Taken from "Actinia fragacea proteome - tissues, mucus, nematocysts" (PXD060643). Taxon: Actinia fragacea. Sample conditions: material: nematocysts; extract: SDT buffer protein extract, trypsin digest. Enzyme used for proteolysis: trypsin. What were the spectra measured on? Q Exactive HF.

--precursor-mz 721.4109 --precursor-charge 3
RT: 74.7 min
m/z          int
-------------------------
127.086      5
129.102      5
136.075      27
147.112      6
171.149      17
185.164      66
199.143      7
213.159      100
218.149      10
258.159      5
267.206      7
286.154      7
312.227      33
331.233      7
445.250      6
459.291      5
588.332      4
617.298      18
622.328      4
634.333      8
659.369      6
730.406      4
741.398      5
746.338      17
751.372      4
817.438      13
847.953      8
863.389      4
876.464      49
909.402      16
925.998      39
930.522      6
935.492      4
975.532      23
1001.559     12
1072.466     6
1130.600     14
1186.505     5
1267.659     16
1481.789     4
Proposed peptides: {"VLVVGGGVTLHEALSAAEQLAK": "99%"}
PTMs: none
Molecular formula: C96H164N26O30
Theoretical neutral mass: 2161.2107 Da
Precursor error: +0.1 ppm
Intensity explained: 79%
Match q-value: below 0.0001
Residues whose order the peaks leave open: V1-L2, G6-V8, T9-L10
Annotated peaks:
| m/z | ion |
|---|---|
| 129.10 | y1-H2O+ |
| 147.11 | y1+ |
| 171.15 | internal VV-CO |
| 185.16 | a2+ |
| 199.14 | internal VV |
| 213.16 | b2+ |
| 218.15 | y2+ |
| 286.15 | y5-NH3++ |
| 312.23 | b3+ |
| 331.23 | y3+ |
| 459.29 | y4+ |
| 588.33 | y5+ |
| 634.33 | y12++ |
| 659.37 | y6+ |
| 730.41 | y7+ |
| 741.40 | y14++ |
| 817.44 | y8+ |
| 847.95 | y17++ |
| 876.46 | y18++ |
| 926.00 | y19++ |
| 930.52 | y9+ |
| 975.53 | y20++ |
| 1001.56 | y10+ |
| 1130.60 | y11+ |
| 1267.66 | y12+ |
| 1481.79 | y14+ |